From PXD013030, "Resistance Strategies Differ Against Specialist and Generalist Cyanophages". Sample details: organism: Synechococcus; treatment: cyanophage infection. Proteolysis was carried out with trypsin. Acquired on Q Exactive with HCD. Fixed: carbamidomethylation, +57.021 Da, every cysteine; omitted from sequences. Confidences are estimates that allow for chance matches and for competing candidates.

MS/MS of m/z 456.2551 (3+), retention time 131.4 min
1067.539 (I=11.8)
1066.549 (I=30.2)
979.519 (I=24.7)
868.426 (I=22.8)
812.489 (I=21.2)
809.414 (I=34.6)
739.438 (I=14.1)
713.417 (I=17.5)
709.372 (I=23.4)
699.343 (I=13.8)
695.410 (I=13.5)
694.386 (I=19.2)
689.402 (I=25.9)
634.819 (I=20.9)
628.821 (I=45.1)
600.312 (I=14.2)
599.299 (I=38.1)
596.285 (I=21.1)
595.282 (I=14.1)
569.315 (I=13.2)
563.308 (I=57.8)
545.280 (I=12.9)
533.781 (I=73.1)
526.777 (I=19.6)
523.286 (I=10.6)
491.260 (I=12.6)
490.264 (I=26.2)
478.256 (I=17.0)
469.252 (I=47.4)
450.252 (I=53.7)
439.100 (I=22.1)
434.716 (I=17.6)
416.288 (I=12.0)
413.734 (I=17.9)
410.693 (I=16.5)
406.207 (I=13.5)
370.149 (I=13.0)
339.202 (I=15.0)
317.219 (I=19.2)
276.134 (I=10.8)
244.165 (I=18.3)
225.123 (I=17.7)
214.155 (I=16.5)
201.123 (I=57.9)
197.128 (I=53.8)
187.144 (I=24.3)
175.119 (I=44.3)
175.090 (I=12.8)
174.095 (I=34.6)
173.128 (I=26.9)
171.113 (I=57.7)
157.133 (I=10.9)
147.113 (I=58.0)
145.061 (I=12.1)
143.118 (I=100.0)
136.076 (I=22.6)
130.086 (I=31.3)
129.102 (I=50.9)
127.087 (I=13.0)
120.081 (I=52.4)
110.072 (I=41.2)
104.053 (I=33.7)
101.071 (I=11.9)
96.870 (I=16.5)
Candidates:
- QLGIEHCLVGIK	99%
Modified residues: only the fixed ones
Formula: C60H103N17O17S
Explained intensity: 30%
Cleavages seen: 7 of 11
Residues whose order the peaks leave open: Q1-L2, G3-I4, C7-L8, G10-I11
Identified fragments: a1 at 101.071 | imm(H) at 110.072 | y1-H2O at 129.102 | y1-NH3 at 130.086 | y1 at 147.113 | a2 at 214.155 | b2-NH3 at 225.123 | y3 at 317.219 | b7-H2O²⁺ at 410.693 | y7²⁺ at 413.734 | y4 at 416.288 | parent-H2O³⁺ at 450.252 | y8-H2O²⁺ at 469.252 | y8²⁺ at 478.256 | b5-H2O at 523.286 | b10-H2O²⁺ at 545.280 | y10²⁺ at 563.308 | y6 at 689.402